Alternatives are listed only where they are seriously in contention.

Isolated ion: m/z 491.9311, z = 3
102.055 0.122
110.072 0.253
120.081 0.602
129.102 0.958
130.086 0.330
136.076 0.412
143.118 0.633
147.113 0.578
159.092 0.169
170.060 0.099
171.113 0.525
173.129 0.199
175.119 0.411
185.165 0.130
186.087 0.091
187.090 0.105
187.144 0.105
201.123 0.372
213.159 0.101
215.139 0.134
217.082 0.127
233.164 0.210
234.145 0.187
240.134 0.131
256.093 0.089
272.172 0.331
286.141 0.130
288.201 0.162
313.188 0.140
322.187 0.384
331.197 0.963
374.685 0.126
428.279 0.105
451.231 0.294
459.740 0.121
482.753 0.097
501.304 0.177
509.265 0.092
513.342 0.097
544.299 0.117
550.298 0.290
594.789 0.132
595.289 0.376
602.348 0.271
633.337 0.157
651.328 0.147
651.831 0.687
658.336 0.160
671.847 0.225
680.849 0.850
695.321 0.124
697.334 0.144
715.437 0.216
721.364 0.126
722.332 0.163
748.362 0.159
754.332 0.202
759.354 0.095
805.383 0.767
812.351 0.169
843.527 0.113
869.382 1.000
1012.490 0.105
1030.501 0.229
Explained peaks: 102.055 E immonium | 129.102 y1-18 | 130.086 y1-17 | 143.118 a2 | 147.113 y1 | 171.113 b2 | 234.145 y2 | 240.134 b3-18 | 313.188 y3-18 | 331.197 y3 | 501.304 y5 | 544.299 y10(2+) | 602.348 y6 | 671.847 y13-18(2+) | 680.849 y13(2+) | 715.437 y7 | 759.354 b7 | 843.527 y8 | 1012.490 b10-18 | 1030.501 b10
Proposed peptide: IGSEDEKLTGLPSK
Confidence: near certain, 99%
Precursor mass error: -0.5 ppm
Matched intensity: 40%
Backbone bonds with an ion: 11 of 13
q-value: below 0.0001
Protein: Tyrosine-protein phosphatase non-receptor type 2 (Ptpn2, Q06180)
Location: 318-331
Precursor neutral mass: 1472.771 Da
Residues whose order the peaks leave open: S3-E4, D5-E6

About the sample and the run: Taxonomy: Mus musculus. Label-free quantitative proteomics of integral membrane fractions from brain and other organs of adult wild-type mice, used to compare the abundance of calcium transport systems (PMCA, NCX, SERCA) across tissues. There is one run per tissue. Sample conditions: genotype: wild type; material: spleen; extract: integral membrane fraction (carbonate-extracted); time: adult. Digestion was done with trypsin.